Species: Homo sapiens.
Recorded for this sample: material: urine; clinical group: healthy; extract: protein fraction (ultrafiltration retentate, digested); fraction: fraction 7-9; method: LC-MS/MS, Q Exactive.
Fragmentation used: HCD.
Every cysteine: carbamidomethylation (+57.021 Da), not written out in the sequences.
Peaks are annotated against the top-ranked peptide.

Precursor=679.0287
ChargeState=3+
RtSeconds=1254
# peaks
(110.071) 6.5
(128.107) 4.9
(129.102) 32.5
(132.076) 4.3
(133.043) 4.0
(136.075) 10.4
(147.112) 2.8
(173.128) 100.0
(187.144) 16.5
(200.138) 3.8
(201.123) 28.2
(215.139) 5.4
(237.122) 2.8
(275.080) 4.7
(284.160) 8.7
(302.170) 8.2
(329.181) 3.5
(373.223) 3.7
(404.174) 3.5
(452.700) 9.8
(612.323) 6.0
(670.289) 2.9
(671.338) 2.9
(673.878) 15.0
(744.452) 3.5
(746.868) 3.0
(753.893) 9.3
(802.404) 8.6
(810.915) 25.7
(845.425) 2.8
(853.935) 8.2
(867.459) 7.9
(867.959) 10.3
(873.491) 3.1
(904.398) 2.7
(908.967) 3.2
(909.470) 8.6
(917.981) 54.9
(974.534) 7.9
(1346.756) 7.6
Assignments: y1 +K at 147.112 | y6 at 744.452 | y7 +E at 873.491 | y8 +T at 974.534 | y11 +PFK at 1346.756 | y11^2 at 673.878 | y12^2 +C at 753.893 | y13^2 +N at 810.915 | y14^2 +I at 867.459 | y15^2 +T at 917.981 | y15^3 at 612.323 | b2 +TV at 201.123 | b3 +T at 302.170 | y1-18 at 129.102 | y13-17^2 at 802.404 | y15-18^2 at 908.967 | y15-17^2 at 909.470 | b3-18 at 284.160 | a2 at 173.128 | internal-TI-28 at 187.144 | internal-TI at 215.139 | internal-NC at 275.080 | internal-TIN at 329.181 | internal-PFK at 373.223 | imm(C(cam)) at 133.043 | y14^2 iso1 at 867.959
Peptide call: TVTINCPFKTENAQKRK
Conf.: 99%
Alternative assignments: -
Elemental formula: C87H147N27O27S
Theoretical neutral mass: 2034.0680 Da
Precursor error: -1.9 ppm
Bond coverage: 9 of 16
Protein match: Polymeric immunoglobulin receptor (PIGR, P01833)
Organism: Homo sapiens
Neutral mass: 2034.064 Da